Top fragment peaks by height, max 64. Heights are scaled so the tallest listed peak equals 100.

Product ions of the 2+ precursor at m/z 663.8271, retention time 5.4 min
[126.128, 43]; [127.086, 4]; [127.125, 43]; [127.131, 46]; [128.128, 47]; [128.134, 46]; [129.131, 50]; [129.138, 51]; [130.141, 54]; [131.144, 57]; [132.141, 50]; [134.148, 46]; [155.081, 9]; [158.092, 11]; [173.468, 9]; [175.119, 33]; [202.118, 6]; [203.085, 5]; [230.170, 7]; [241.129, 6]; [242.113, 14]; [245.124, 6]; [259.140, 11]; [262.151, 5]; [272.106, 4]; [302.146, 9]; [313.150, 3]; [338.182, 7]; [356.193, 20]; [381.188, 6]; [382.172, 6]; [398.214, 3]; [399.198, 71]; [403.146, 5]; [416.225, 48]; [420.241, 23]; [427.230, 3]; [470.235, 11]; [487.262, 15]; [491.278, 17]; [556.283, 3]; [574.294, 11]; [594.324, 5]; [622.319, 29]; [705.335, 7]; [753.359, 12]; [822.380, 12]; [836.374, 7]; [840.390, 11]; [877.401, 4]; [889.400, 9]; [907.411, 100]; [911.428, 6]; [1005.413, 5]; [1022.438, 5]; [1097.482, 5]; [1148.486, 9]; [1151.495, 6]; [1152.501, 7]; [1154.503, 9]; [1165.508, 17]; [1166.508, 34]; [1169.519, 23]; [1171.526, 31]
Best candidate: (itraq8)-DAMMSAPGSR (confidence 99%)
Theoretical neutral mass: 1325.6375 Da; Protein's organism: Saccharomyces cerevisiae; Order taken from the database: P7-G8
Interpreted peaks:
y1-NH3: 158.092
y1: 175.119
int PGS: 242.113
y2-NH3: 245.124
y2: 262.151
y3-NH3: 302.146
int SAPG: 313.150
y4-H2O: 398.214
y4-NH3: 399.198
y4: 416.225
b1: 420.241
y5-NH3: 470.235
y5: 487.262
b2: 491.278
y6-H2O: 556.283
y6: 574.294
a3: 594.324
b3: 622.319
y7: 705.335
b4: 753.359
b5-H2O: 822.380
y8: 836.374
b5: 840.390
y9-H2O: 889.400
y9: 907.411
b6: 911.428

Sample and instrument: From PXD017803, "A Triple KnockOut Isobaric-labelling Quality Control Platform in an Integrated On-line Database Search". The sample derives from Saccharomyces cerevisiae. The protease here was trypsin. Fragment ions were generated by HCD.